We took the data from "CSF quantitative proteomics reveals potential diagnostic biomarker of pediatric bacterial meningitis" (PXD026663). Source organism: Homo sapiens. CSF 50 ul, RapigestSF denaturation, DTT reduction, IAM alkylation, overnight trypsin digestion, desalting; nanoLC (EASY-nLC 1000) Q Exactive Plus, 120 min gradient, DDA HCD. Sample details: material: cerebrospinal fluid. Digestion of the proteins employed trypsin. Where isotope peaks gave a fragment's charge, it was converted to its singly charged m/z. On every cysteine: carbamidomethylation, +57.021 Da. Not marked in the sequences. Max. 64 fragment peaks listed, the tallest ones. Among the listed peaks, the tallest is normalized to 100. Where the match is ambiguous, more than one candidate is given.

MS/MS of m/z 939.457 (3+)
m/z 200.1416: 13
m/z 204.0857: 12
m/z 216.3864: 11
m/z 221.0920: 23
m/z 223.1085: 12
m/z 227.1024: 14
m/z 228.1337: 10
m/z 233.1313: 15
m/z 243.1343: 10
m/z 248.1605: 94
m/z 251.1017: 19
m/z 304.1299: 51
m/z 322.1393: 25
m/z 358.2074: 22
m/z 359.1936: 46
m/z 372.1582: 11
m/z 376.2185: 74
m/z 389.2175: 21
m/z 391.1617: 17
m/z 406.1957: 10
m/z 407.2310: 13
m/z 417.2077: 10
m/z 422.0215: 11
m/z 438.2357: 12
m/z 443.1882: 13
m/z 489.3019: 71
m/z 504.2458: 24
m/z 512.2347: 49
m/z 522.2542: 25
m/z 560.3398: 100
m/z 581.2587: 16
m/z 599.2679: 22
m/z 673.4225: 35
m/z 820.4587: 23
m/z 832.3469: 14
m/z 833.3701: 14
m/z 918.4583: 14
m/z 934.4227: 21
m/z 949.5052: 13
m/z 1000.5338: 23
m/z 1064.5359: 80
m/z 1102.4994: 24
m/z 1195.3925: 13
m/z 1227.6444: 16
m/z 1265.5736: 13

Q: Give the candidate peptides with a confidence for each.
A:
1) YGTISPEEGVSYLENLDEM[+15.9949]IALQTK: firm, 99%

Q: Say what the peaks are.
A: 248.1605 y2, 376.2185 y3, 489.3019 y4, 560.3398 y5, 673.4225 y6, 820.4587 y7, 949.5052 y8, 1064.5359 y9, 221.0920 b2, 322.1393 b3, 522.2542 b5, 934.4227 b9, 358.2074 y3-H2O, 359.1936 y3-NH3, 1000.5338 y9-CH4SO, 304.1299 b3-H2O, 504.2458 b5-H2O, 1102.4994 b11-H2O, 1265.5736 b12-H2O, 223.1085 int(SY-CO), 227.1024 int(PE), 228.1337 int(NL), 243.1343 int(LE), 251.1017 int(SY), 406.1957 int(YLE), 512.2347 int(PEEGV), 599.2679 int(PEEGVS)

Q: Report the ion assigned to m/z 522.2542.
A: It is b5 at m/z 522.2542: the first 5 residues (YGTIS), charge 1+.

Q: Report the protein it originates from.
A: Secretogranin-3 (SCG3, Q8WXD2), residues 316 to 340.

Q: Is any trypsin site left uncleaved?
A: Missed cleavages: none.

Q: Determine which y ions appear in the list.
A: y2, y3, y4, y5, y6, y7, y8 and y9.